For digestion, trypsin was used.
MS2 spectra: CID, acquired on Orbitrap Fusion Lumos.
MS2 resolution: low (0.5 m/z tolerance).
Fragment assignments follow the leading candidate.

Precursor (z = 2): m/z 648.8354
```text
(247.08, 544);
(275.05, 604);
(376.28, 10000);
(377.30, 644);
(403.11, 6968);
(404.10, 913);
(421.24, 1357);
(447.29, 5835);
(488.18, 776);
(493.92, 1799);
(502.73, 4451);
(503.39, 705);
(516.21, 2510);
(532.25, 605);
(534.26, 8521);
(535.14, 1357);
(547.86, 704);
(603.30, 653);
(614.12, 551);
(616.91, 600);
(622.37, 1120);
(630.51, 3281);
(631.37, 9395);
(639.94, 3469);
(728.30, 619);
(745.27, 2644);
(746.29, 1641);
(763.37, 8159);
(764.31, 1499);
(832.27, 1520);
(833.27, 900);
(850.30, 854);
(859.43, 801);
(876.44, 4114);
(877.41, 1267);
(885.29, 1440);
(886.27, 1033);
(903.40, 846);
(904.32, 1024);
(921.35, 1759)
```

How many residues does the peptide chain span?
The peptide is 9 residues long.

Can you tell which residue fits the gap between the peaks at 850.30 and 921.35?
With a residue mass of 71.04, alanine (A) matches the gap of 71.05.

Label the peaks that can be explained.
y1	376.28
y2	447.29
y5	763.37
y6	876.44
y7(2+)	502.73
b3	421.24
b7	850.30
b8	921.35
y6-17	859.43
y7-18(2+)	493.92
b2-18	275.05
b3-18	403.11
b4-18	516.21
b6-18	745.27
b7-18	832.27
b8-18	903.40
b8-17	904.32
b4 or y3	534.26
parent-18(2+)	639.94
y1+i	377.30
y5+i	764.31
y6+i	877.41

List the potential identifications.
EYQLNDSAK(+229.16), near certain, 99%

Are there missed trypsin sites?
No site was missed.

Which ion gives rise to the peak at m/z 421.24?
That peak, m/z 421.24, is b3: the first 3 residues (EYQ), charge 1+.

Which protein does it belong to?
Guanine nucleotide-binding protein G(o) subunit alpha (GNAO1, P09471), residues 146 to 154.